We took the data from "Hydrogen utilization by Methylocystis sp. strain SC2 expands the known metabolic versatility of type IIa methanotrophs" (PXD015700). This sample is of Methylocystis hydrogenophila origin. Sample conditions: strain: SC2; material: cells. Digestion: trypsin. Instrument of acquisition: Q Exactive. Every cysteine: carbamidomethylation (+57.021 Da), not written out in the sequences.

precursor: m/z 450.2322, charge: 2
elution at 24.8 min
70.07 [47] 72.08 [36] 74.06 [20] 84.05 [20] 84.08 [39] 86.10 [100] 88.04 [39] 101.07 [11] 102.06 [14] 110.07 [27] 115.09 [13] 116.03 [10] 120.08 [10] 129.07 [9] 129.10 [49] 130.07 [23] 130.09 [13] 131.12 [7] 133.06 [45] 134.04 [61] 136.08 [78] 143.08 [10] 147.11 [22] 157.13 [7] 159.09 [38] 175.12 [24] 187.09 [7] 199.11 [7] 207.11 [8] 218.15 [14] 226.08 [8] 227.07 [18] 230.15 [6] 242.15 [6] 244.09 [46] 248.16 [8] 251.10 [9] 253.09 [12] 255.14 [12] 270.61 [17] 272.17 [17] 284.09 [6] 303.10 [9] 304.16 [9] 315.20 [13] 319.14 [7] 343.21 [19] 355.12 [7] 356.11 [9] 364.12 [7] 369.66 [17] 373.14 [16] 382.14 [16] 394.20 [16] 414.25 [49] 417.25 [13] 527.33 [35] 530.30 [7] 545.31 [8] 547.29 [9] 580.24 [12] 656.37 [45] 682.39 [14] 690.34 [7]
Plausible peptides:
#1 DQELAAPR (99%)
Mods: none; Chemical formula: C37H62N12O14; Calculated mass: 898.4508 Da; Precursor mass error: -1.1 ppm; Explained intensity: 41%; Cleavages seen: 6 of 7; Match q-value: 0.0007; Source protein: MBL fold metallo-hydrolase (F7D13_09800, A0ABX6EIP1)
Labelled peaks: 175.12 y1 +R; 272.17 y2 +P; 343.21 y3 +A; 414.25 y4 +A; 527.33 y5 +L; 656.37 y6 +E; 244.09 b2 +DQ; 373.14 b3 +E; 255.14 y2-NH3; 226.08 b2-H2O; 227.07 b2-NH3; 355.12 b3-H2O; 356.11 b3-NH3; 88.04 a1; 70.07 imm(P); 84.05 imm(E-H2O); 86.10 imm(L/I); 101.07 imm(Q); 102.06 imm(E)